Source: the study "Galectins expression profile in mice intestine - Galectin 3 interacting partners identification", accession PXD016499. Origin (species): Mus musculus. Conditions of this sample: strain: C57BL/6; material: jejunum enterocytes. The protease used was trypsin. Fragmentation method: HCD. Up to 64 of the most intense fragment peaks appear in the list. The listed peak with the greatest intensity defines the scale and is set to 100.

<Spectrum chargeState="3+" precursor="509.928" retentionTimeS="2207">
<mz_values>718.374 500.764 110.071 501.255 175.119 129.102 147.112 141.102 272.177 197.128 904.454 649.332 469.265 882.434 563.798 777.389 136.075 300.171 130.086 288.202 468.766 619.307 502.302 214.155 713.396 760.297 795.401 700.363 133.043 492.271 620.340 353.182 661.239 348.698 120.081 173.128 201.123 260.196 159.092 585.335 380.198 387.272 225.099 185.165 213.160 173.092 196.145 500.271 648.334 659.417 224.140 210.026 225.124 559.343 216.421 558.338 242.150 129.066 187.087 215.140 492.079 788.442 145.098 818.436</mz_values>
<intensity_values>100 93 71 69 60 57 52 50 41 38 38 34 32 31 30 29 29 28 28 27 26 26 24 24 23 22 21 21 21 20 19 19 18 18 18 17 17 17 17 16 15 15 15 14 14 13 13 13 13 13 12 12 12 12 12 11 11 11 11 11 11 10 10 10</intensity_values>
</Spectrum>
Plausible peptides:
#1 GAC(+57.02)LTLTDHDRIR (prob. 99%)
Mods: carbamidomethylation on C3
Formula: C62H106N22O21S
Calculated mass: 1526.7624 Da
Share of listed intensity explained: 17%
Neutral mass: 1526.762 Da
Order not shown by the fragments: G1-A2, T5-D8, H9-R11
Interpreted peaks:
* 110.07 = immonium H
* 129.07 = b2
* 133.04 = immonium C(cam)
* 175.12 = y1
* 288.20 = y2
* 348.70 = y5^2
* 563.80 = y9^2
* 620.34 = y10^2
* 700.36 = y11^2